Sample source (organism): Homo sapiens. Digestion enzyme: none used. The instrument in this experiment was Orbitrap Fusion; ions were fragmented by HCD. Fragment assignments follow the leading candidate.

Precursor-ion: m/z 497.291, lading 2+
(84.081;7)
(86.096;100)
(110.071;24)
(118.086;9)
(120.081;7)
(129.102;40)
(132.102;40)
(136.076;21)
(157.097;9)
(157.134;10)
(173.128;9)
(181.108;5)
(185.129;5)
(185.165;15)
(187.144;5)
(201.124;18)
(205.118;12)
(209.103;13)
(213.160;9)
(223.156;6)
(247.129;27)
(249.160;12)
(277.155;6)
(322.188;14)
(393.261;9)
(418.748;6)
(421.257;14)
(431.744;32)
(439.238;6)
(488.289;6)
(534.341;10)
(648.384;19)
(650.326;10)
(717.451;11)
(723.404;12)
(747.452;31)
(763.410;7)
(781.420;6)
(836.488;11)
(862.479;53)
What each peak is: y1 +I = 132.102, y2 +D = 247.129, y7 = 781.420, b2 +VL = 213.160, b4 +AH = 421.257, b5 +I = 534.341, b6 +N = 648.384, b7 +V = 747.452, b8 +D = 862.479, b8 2+ = 431.744, y7-H2O = 763.410, y8-NH3 2+ = 439.238, a2 = 185.165, a4 = 393.261, precursor-H2O 2+ = 488.289, internal-LA-CO = 157.134, internal-AH-CO = 181.108, internal-LA = 185.129, internal-AH = 209.103, internal-LAH = 322.188, Imm-L/I = 86.096, Imm-H = 110.071
Candidate sequences:
1. VLAHINVDI (prob. 0.99)
Modified residues: none
Calculated monoisotopic mass: 992.5655 Da
Explained intensity: 68%
Protein: Lysine-specific demethylase 5A (KDM5A, P29375)
Organism: Homo sapiens
Stretches of unproven order: V1-L2, A3-H4